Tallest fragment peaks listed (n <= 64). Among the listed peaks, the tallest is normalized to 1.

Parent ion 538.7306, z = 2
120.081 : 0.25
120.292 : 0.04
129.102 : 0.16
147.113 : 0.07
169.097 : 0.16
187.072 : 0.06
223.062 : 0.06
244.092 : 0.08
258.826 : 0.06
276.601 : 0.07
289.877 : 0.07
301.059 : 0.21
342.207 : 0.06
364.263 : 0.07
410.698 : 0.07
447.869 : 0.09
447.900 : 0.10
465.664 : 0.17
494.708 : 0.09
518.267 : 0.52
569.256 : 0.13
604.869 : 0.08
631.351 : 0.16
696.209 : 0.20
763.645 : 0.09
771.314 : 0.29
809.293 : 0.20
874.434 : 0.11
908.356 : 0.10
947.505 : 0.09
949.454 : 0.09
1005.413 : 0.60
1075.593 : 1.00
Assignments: F immonium at 120.081, y1-H2O at 129.102, y1 at 147.113, y9-NH3++ at 494.708, y5 at 569.256, y7 at 771.314, y9 at 1005.413
Possible sequences:
1) ASFSDGSYDK, probability 90%
PTMs: none; Explained intensity: 28%; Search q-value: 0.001; Precursor neutral mass: 1075.447 Da; Stretches of unproven order: S2-F3, S4-D5, G6-D9

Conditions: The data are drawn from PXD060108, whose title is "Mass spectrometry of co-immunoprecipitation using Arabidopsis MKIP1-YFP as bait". The sample is from Arabidopsis thaliana. Conditions of this sample: strain: Col-0; extract: anti-YFP co-immunoprecipitate. For digestion, trypsin was used. The spectra were recorded on Q Exactive. The software merged each recognised isotope cluster into one peak at charge 1.